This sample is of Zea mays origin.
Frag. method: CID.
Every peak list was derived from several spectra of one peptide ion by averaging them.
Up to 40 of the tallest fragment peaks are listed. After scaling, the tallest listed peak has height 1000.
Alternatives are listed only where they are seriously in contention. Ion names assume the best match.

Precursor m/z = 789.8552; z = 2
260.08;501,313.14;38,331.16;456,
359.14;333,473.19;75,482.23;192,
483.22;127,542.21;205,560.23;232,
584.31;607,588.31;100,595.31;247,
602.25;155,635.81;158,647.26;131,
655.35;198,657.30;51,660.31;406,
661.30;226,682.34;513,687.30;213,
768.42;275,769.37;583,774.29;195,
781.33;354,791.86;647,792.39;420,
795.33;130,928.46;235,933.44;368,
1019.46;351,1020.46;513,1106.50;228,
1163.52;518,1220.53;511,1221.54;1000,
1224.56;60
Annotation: 482.23 is y4, 595.31 is y5, 682.34 is y6, 769.37 is y7, 1019.46 is y9, 1106.50 is y10, 1163.52 is y11, 1220.53 is y12, 660.31 is y13++, 260.08 is b3, 359.14 is b4, 473.19 is b6, 560.23 is b7, 647.26 is b8, 602.25 is y12-NH3++, 542.21 is b7-H2O, 331.16 is a4, 781.33 is precursor-NH3++
Proposed peptide: GSDVGGSSYSSLYSGR
Chance of being right: 0.99
Modified residues: none
Molecular formula: C65H99N19O27